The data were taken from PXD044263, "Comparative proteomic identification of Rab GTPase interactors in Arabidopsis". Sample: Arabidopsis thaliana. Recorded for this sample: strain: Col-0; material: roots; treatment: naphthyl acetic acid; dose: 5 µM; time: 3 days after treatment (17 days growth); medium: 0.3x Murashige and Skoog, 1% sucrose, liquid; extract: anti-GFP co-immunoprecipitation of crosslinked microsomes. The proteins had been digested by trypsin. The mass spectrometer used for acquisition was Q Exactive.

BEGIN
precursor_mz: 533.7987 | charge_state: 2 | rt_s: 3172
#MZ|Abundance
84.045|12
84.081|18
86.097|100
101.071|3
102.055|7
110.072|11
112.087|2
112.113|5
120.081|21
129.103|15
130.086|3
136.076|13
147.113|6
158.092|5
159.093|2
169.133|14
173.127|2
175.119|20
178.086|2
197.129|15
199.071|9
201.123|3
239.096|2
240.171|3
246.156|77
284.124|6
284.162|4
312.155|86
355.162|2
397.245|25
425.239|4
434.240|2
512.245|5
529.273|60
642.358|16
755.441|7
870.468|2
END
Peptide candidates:
1. [Delta:H(2)C(2)]-LGDIIPADAR: probable
Theoretical neutral mass: 1065.5819 Da; Cleavages seen: 6 of 9; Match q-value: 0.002; Measured neutral mass: 1065.583 Da; Residues the ladder does not order: L1-G2, P6-D8
Fragment ions:
175.119  y1
246.156  y2
529.273  y5
642.358  y6
755.441  y7
870.468  y8
197.129  b2
312.155  b3
425.239  b4
158.092  y1-NH3
512.245  y5-NH3
112.113  a1
169.133  a2
284.162  a3
397.245  a4
284.124  int(PAD)
355.162  int(PADA)
86.097  imm. L/I
112.087  imm. R-NH3